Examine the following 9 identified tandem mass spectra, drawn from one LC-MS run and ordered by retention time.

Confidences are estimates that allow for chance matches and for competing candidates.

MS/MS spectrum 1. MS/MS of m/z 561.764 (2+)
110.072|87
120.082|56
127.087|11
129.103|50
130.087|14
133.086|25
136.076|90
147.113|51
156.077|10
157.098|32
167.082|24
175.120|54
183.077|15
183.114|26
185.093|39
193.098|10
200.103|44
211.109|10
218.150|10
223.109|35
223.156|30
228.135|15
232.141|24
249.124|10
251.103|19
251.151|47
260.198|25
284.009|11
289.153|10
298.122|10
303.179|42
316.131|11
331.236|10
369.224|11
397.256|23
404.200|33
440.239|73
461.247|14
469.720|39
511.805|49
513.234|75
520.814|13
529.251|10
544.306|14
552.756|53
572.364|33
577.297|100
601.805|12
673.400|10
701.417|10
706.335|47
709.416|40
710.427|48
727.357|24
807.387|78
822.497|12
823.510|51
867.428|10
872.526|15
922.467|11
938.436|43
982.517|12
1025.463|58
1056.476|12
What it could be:
* PSMTEHHAGR [0.99]
Elemental formula: C45H71N17O15S | Measured neutral mass: 1121.513 Da
Ions assigned: y5+ (577.297), immonium H (110.072), y7+ (807.387), y9++ (513.234), y4+ (440.239), y9+ (1025.463), y1+ (175.120), prec-H2O++ (552.756), y6+ (706.335), y8+ (938.436), y3+ (303.179), y8++ (469.720), b2+ (185.093), y7++ (404.200), a2+ (157.098), b2-H2O+ (167.082), y2+ (232.141), b3+ (316.131), y5++ (289.153), b3-H2O+ (298.122)

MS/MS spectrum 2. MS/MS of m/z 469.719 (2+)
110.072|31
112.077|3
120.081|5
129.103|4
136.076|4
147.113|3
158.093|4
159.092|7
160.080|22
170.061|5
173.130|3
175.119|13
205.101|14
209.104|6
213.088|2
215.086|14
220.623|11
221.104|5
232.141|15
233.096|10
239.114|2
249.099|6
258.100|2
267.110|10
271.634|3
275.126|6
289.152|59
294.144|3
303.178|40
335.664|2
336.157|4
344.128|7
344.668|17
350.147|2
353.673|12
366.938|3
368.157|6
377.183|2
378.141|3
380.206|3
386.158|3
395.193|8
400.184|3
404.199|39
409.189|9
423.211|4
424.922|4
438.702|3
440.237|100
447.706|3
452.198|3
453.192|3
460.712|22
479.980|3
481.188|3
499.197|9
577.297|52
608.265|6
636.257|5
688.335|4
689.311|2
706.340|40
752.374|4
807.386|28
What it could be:
* MTQ(+0.98)HHAGR [0.99]
Elemental formula: C37H59N15O12S | Measured neutral mass: 937.423 Da
Ions assigned: y4+ (440.237), y5++ (289.152), y5+ (577.297), y3+ (303.178), y6+ (706.340), y7++ (404.199), immonium H (110.072), y7+ (807.386), prec-H2O++ (460.712), y2+ (232.141), a2+ (205.101), b2-H2O+ (215.086), y1+ (175.119), y6++ (353.673), y4++ (220.623), b2+ (233.096), int Q(+0.98)H (267.110), b4+ (499.197), y7-H2O++ (395.193), b3-H2O+ (344.128), a5+ (608.265), int HH (275.126), int HA (209.104), int TQ(+0.98)H (368.157), b5+ (636.257), y4-NH3+ (423.211), y1-NH3+ (158.093), b4-H2O+ (481.188), int TQ(+0.98)H-H2O (350.147), int Q(+0.98)H-CO (239.114), y6-NH3+ (689.311)

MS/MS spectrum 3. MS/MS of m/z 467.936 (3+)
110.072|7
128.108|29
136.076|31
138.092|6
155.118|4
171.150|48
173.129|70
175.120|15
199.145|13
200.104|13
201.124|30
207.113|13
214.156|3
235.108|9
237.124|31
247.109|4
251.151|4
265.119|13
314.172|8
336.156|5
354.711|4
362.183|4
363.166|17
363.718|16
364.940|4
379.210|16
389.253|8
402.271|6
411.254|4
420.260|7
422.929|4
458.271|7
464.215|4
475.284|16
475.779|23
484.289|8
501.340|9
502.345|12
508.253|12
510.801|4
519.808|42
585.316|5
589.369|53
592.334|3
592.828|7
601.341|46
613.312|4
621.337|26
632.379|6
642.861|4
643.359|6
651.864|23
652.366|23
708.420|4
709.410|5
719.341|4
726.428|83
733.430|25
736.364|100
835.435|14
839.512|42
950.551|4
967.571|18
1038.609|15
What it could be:
* VTYAQLHSLTLR [0.99]
Elemental formula: C63H104N18O18 | Measured neutral mass: 1400.786 Da
Ions assigned: y6+ (726.428), a2+ (173.129), y5+ (589.369), y10++ (601.341), y9++ (519.808), y7+ (839.512), int TY-CO (237.124), immonium Y (136.076), b2+ (201.124), y11++ iso1 (652.366), y8-NH3++ (475.779), y11++ (651.864), y8+ (967.571), int YAQ (363.166), y8-H2O++ (475.284), y6++ (363.718), int QLH (379.210), y9+ (1038.609), y1+ (175.120), int TY (265.119), int AQ (200.104), int YA-CO (207.113), int YA (235.108), y8++ (484.289), y3+ (389.253), immonium H (110.072), y10-NH3++ (592.828), y7++ (420.260), int TYA (336.156), y8-NH3+ (950.551), int TY-H2O (247.109), y6-H2O+ (708.420), y9-H2O++ (510.801), y6-H2O++ (354.711), y11-H2O++ (642.861), int LH (251.151), int TYAQ (464.215), y7-H2O++ (411.254), y10-H2O++ (592.334)

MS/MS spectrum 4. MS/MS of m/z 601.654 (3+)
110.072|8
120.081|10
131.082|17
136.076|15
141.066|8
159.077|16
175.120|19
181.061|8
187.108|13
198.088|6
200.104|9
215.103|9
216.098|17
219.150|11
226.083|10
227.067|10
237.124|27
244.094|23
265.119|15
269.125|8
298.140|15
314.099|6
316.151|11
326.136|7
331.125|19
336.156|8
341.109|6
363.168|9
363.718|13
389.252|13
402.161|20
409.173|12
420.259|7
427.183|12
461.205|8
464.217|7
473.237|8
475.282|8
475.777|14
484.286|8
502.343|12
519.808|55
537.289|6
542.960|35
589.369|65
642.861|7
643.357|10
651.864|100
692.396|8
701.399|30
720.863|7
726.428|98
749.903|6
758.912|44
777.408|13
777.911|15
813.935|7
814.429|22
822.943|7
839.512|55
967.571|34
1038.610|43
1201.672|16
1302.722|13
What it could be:
* ASQDVTYAQLHSLTLR [0.99]
Elemental formula: C78H127N23O26 | Measured neutral mass: 1801.940 Da
Ions assigned: y11++ (651.864), y6+ (726.428), y5+ (589.369), y7+ (839.512), y9++ (519.808), y13++ (758.912), y9+ (1038.610), y8+ (967.571), y12++ (701.399), int TY-CO (237.124), int QD (244.094), y14-NH3++ (814.429), b4+ (402.161), int SQD (331.125), y1+ (175.120), int SQ (216.098), a2+ (131.082), y10+ (1201.672), b2+ (159.077), int TY (265.119), immonium Y (136.076), int DVT-H2O (298.140), y8-NH3++ (475.777), y3+ (389.252), int DV-CO (187.108), y6++ (363.718), y11+ (1302.722), int DVT (316.151), y11-H2O++ iso1 (643.357), int DV (215.103), int AQ (200.104), int YAQ (363.168), immonium H (110.072), b3-H2O+ (269.125), y8++ (484.286), y8-H2O++ (475.282), y12-H2O++ (692.396), b2-H2O+ (141.066), int TYA (336.156), y7++ (420.259), y14-H2O++ (813.935), int TYAQ (464.217), y11-H2O++ (642.861), y14++ (822.943), y13-H2O++ (749.903), int SQ-H2O (198.088)

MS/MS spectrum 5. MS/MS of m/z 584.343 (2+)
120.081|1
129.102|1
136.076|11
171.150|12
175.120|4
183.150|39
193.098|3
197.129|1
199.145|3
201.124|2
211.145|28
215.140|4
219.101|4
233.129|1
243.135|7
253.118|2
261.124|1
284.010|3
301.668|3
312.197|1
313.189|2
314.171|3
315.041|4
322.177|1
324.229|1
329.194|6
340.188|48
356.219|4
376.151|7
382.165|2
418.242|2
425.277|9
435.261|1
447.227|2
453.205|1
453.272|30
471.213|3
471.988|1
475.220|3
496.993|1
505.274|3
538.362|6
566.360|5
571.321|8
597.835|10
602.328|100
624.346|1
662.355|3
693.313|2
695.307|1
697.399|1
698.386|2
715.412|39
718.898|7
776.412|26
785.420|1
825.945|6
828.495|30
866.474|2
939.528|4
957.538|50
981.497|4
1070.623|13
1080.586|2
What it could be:
* PLEILPSGVSR [0.99]
Elemental formula: C52H90N14O16 | Measured neutral mass: 1166.671 Da
Ions assigned: y6+ (602.328), y9+ (957.538), b3+ (340.188), a2+ (183.150), y7+ (715.412), y8+ (828.495), b4+ (453.272), b2+ (211.145), y10+ (1070.623), a4+ (425.277), int LE (243.135), a5+ (538.362), b5+ (566.360), y1+ (175.120), int LEI (356.219), y9-H2O+ (939.528), int LE-CO (215.140), y6++ (301.668), y5+ (505.274), y4+ (418.242), y7-NH3+ (698.386), y7-H2O+ (697.399), b3-H2O+ (322.177), b4-H2O+ (435.261), int ILP (324.229)

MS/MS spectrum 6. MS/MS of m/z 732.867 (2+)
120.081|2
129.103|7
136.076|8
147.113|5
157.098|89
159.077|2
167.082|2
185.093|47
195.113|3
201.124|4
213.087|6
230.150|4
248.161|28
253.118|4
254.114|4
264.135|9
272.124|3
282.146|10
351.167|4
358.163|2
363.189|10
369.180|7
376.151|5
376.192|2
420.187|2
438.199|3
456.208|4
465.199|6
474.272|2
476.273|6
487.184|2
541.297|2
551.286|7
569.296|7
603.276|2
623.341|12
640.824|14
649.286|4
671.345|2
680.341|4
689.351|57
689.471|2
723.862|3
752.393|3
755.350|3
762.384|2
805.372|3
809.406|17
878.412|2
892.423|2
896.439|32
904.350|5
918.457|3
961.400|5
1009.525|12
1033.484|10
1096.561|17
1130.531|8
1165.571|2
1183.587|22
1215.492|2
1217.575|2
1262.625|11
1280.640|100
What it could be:
* SPPSSLSGEFLDTK [0.99]
Elemental formula: C64H101N15O24 | Measured neutral mass: 1463.719 Da
Ions assigned: y12+ (1280.640), a2+ (157.098), y13++ (689.351), b2+ (185.093), y8+ (896.439), y2+ (248.161), y11+ (1183.587), y7+ (809.406), y10+ (1096.561), y12++ (640.824), y5+ (623.341), y9+ (1009.525), y12-H2O+ (1262.625), b3+ (282.146), y3+ (363.189), b3-H2O+ (264.135), b6-H2O+ (551.286), b6+ (569.296), y1-H2O+ (129.103), b4+ (369.180), y4+ (476.273), y1+ (147.113), int PSS-H2O (254.114), y13-H2O++ (680.341), b4-H2O+ (351.167), b5+ (456.208), int SL (201.124), y2-H2O+ (230.150), int PSS (272.124), b5-H2O+ (438.199), prec-H2O++ (723.862), int PP (195.113), a6+ (541.297), b2-H2O+ (167.082), b12+ (1217.575), immonium F (120.081), y11-H2O+ (1165.571)

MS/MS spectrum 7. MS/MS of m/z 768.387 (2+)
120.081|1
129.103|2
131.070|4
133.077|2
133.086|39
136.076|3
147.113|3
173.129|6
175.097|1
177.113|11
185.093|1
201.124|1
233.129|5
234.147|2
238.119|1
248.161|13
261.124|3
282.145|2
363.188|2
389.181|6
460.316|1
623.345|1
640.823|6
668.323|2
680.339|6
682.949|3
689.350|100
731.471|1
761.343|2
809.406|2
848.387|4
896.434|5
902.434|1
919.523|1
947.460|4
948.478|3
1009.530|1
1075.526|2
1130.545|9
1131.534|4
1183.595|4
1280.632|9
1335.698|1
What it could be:
* ASPPSSLSGEFLDTK [0.99]
Elemental formula: C67H106N16O25 | Measured neutral mass: 1534.759 Da
Ions assigned: y13++ (689.350), y2+ (248.161), y12+ (1280.632), y12++ (640.823), int SL-CO (173.129), y13-H2O++ (680.339), y8+ (896.434), y11+ (1183.595), y1+ (147.113), y1-H2O+ (129.103), y7+ (809.406), int SPP (282.145), y3+ (363.188), int SL (201.124), y9+ (1009.530), y5+ (623.345), int SP (185.093), immonium F (120.081), b3-H2O+ (238.119)

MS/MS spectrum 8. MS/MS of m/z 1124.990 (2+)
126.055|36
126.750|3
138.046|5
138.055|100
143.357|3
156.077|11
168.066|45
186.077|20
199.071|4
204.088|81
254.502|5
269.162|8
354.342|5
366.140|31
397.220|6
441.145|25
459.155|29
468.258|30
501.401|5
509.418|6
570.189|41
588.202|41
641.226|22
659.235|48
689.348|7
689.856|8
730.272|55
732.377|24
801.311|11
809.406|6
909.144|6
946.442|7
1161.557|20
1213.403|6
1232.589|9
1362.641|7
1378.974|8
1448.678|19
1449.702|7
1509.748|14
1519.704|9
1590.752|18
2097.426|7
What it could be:
* (-17.03)-QMDTEAAASEASQDVTYAQLH [0.99]
Elemental formula: C93H141N25O38S | Measured neutral mass: 2247.965 Da
Ions assigned: b7+ (730.272), b6+ (659.235), b5-H2O+ (570.189), b5+ (588.202), y4+ (468.258), b4+ (459.155), b4-H2O+ (441.145), y6+ (732.377), b6-H2O+ (641.226), y10+ (1161.557), y13+ (1448.678), y15+ (1590.752), y1+ (156.077), b8+ (801.311), y14+ (1519.704), y11+ (1232.589), y2+ (269.162), y18++ (946.442), y3+ (397.220)

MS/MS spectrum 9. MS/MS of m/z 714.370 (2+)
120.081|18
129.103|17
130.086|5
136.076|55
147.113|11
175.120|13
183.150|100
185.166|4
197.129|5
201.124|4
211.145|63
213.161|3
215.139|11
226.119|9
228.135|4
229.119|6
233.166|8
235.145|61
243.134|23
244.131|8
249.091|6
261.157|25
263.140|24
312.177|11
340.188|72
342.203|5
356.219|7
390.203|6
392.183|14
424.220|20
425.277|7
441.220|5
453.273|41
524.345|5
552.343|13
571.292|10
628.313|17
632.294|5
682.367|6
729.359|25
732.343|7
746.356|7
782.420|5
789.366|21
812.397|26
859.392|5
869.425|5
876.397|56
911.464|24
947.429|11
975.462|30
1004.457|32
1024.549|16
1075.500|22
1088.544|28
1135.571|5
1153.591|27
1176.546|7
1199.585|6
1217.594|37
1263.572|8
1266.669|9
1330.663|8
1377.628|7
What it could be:
* PLELVM(+15.99)TGFYNK [0.99]
Elemental formula: C66H102N14O19S | Measured neutral mass: 1426.725 Da
Ions assigned: a2+ (183.150), b3+ (340.188), b2+ (211.145), y7+ (876.397), immonium Y (136.076), b4+ (453.273), y10+ (1217.594), y8+ (975.462), y9+ (1088.544), y10-CH4SO+ (1153.591), y7-CH4SO+ (812.397), y2+ (261.157), y6+ (729.359), y8-CH4SO+ (911.464), int LE (243.134), y3+ (424.220), immonium F (120.081), y5+ (628.313), y1-H2O+ (129.103), y9-CH4SO+ (1024.549), b5+ (552.343), int LE-CO (215.139), y1+ (147.113), y4+ (571.292), y11-CH4SO+ (1266.669), y11+ (1330.663), y2-NH3+ (244.131), a4+ (425.277), int LEL (356.219), int M(+15.99)T (249.091), y10-H2O+ (1199.585), prec-CH4SO++ (682.367), y1-NH3+ (130.086), a5+ (524.345), b7-H2O+ (782.420), int ELV (342.203), int LV-CO (185.166), int LV (213.161)

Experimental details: Sample origin: Homo sapiens. The fragmentation method was HCD.